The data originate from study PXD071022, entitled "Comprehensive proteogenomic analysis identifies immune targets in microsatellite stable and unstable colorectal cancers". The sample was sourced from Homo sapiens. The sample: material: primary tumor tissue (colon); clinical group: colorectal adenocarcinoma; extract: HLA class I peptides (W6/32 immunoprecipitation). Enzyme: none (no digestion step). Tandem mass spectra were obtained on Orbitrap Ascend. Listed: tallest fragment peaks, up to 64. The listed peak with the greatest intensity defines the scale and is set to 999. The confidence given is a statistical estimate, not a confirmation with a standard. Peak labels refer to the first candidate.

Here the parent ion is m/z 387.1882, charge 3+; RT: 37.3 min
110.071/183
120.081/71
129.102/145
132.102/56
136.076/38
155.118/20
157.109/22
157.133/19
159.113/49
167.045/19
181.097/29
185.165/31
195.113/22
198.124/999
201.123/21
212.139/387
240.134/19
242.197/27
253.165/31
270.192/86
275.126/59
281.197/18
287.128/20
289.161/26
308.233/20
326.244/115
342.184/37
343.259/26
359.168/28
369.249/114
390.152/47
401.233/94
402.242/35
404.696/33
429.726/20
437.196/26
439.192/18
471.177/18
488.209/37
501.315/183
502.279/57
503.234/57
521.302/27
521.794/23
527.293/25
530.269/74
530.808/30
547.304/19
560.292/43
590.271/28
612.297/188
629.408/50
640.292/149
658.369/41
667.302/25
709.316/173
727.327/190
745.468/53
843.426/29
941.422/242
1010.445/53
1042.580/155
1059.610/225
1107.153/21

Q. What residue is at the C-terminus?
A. L/I = leucine or isoleucine.

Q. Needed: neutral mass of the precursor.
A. 1158.543 Da, obtained as 3 × (m/z − 1.00728).

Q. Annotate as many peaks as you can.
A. 132.102 (y1 +L), 275.126 (b2 +HH), 390.152 (b3 +D), 503.234 (b4 +L), 640.292 (b5 +H), 727.327 (b6 +S), 941.422 (b8 +VD), 201.123 (y2-H2O), 709.316 (b6-H2O), 404.696 (b7-H2O 2+), 1010.445 (b9-H2O), 612.297 (a5), 439.192 (internal HSVD), 110.071 (immonium H)

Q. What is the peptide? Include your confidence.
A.
1) HHDLHSVDSL | 0.99

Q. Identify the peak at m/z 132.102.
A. mz=132.102; ion=y1; description=the last residue (L), charge 1+